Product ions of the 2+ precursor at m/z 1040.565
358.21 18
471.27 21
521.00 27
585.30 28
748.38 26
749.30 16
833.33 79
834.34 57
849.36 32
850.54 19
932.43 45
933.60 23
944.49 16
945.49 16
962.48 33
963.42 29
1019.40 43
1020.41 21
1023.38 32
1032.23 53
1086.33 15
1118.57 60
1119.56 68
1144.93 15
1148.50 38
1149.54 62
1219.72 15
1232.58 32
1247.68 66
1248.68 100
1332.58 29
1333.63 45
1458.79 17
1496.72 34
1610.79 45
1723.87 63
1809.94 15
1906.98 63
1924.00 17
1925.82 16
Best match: (tmt)-QLNYTIGEVPISFVDR
How sure: near certain
Theoretical neutral mass: 2079.1203 Da
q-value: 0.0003
From protein: Dolichol-phosphate mannosyltransferase subunit 1 (DPM1, O60762)
Position in protein: 219-234
Taxon: Homo sapiens
Neutral mass: 2079.115 Da
Matched peaks:
833.33 → y7
1247.68 → b9
1118.57 → y10
932.43 → y8
1019.40 → b7
1148.50 → b8
962.48 → b6
849.36 → b5
1332.58 → y12
585.30 → b3
748.38 → b4
933.60 → y8 isotope
1020.41 → b7 isotope
471.27 → b2
850.54 → b5 isotope
358.21 → b1
749.30 → b4 isotope
945.49 → b6-NH3
944.49 → b6-H2O

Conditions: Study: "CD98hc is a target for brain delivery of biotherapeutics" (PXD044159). Biological source: Homo sapiens. The digestion used trypsin. Note that the data were acquired on Orbitrap Fusion with CID fragmentation. Expect fragment mass errors of up to 0.5 m/z.